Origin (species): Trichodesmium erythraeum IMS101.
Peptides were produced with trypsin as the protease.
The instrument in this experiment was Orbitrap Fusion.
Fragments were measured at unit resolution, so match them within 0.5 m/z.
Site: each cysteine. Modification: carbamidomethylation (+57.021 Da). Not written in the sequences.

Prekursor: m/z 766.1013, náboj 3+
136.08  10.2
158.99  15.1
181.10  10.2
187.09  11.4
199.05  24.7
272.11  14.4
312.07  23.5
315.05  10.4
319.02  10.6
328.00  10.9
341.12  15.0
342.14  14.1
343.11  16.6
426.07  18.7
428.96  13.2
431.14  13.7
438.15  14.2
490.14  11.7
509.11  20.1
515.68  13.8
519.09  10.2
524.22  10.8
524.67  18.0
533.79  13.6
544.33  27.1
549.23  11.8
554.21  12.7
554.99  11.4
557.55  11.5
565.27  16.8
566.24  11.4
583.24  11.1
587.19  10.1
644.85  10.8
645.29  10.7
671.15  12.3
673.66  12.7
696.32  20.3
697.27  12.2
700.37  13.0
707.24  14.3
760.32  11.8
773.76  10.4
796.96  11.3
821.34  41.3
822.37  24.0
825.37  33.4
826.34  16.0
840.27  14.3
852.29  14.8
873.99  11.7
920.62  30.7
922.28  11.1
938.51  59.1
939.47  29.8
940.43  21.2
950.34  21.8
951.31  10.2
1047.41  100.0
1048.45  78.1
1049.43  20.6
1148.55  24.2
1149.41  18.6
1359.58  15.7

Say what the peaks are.
136.08 -> imm. Y | 341.12 -> b3 | 431.14 -> y3 | 524.22 -> y8++ | 544.33 -> y4 | 565.27 -> b5-H2O | 583.24 -> b5 | 696.32 -> b6 | 707.24 -> y5 | 760.32 -> precursor-H2O+++ | 821.34 -> y6 | 822.37 -> y6 isotope | 825.37 -> b7 | 826.34 -> b7 isotope | 938.51 -> b8 | 939.47 -> b8 isotope | 950.34 -> y7 | 951.31 -> y7 isotope | 1047.41 -> y8 | 1048.45 -> y8 isotope | 1148.55 -> y9 or b10

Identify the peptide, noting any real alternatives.
KIVELLELPITPENYLQQR
Confidence in the match: 0.99